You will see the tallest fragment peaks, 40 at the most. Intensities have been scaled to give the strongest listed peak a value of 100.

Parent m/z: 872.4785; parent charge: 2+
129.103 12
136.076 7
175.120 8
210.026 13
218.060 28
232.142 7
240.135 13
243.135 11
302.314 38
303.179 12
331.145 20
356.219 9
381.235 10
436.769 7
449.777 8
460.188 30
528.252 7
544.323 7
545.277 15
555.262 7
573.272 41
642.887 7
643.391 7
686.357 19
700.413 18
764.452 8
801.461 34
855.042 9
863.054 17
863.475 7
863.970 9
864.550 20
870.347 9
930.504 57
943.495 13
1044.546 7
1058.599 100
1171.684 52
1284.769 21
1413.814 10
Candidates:
  GC(+57.02)LELIKETGVQIAGR (0.99)
Modifications: carbamidomethylation on C2; Theoretical neutral mass: 1742.9349 Da; Error: +4.3 ppm; Backbone bonds with an ion: 13 of 15; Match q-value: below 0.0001; From protein: C-1-tetrahydrofolate synthase, cytoplasmic (MTHFD1, A4FUD0)
Peak assignments:
129.103 12 none
136.076 7 none
175.120 8 y1
210.026 13 none
218.060 28 b2
232.142 7 y2
240.135 13 none
243.135 11 internal-LE
302.314 38 none
303.179 12 y3
331.145 20 b3
356.219 9 internal-LEL
381.235 10 none
436.769 7 none
449.777 8 none
460.188 30 b4
528.252 7 none
544.323 7 y5
545.277 15 a5
555.262 7 b5-H2O
573.272 41 b5
642.887 7 y12++
643.391 7 y6
686.357 19 b6
700.413 18 y7
764.452 8 none
801.461 34 y8
855.042 9 none
863.054 17 none
863.475 7 parent-H2O++
863.970 9 parent-NH3++
864.550 20 none
870.347 9 none
930.504 57 y9
943.495 13 b8
1044.546 7 b9
1058.599 100 y10
1171.684 52 y11
1284.769 21 y12
1413.814 10 y13

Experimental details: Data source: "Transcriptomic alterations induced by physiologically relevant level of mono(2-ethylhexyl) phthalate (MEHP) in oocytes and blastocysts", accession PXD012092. The sample material stems from Bos taurus. The study tests whether a physiologically relevant residual level of MEHP (20 nM) during in vitro maturation of bovine oocytes alters the oocytes and the blastocysts derived from them. The oocytes were matured with or without MEHP for 22 h, and a feasibility proteomic comparison was made on pools of 200 mature oocytes per group (control and MEHP). The sample was digested using trypsin. Mass spectrometer used: Q Exactive.